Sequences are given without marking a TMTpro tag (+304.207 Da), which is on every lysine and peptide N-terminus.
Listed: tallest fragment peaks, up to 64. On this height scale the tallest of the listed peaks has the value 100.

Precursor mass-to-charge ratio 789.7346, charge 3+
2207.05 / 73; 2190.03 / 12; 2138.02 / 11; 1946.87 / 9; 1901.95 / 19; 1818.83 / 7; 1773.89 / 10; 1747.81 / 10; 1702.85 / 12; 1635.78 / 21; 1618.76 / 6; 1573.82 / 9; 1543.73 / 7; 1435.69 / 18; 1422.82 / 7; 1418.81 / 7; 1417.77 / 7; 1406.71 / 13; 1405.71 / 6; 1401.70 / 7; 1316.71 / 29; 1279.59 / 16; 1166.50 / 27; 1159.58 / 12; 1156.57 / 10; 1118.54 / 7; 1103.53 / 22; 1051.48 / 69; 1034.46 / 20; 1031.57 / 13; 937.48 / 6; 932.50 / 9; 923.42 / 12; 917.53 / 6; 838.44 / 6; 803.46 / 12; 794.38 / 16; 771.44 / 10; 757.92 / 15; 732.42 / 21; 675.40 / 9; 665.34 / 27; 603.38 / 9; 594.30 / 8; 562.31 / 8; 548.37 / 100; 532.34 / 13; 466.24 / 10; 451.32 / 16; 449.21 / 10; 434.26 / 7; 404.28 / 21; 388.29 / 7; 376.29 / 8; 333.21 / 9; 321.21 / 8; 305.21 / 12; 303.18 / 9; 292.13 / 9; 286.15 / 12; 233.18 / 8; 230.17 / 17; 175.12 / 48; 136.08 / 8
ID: VQAEAERLDQEEAQYQR [near certain, 99%]
Molecular formula: C93[13C]7H160N28[15N]2O36
Calculated monoisotopic mass: 2366.1787 Da
Mass error: +1.4 ppm
Explained intensity: 54%
Cleavages seen: 16 of 16
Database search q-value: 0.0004
Protein: Beclin-1 (Becn1, O88597)
Residues: 213-229
Organism: Mus musculus
Order not shown by the fragments: none
Peak identities: 136.08 imm(Y); 175.12 y1; 286.15 y2-17; 292.13 internal QY; 303.18 y2; 305.21 tag ion; 376.29 a1; 404.28 b1; 449.21 y3-17; 466.24 y3; 532.34 b2; 594.30 y4; 603.38 b3; 665.34 y5; 732.42 b4; 794.38 y6; 803.46 b5; 923.42 y7; 932.50 b6; 1034.46 y8-17; 1051.48 y8; 1166.50 y9; 1279.59 y10; 1316.71 b9; 1435.69 y11; 1573.82 b11; 1618.76 y13-17; 1635.78 y13; 1702.85 b12; 1773.89 b13; 1818.83 y15-17; 1901.95 b14; 1946.87 y16-17

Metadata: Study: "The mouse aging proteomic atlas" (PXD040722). This sample is of Mus musculus origin. The sample: strain: C57BL/6J; genotype: wild type; mixed in run: ages 6, 15, 24 and 30 months. Protein cleavage by trypsin. Analysis was carried out on Orbitrap Fusion Lumos.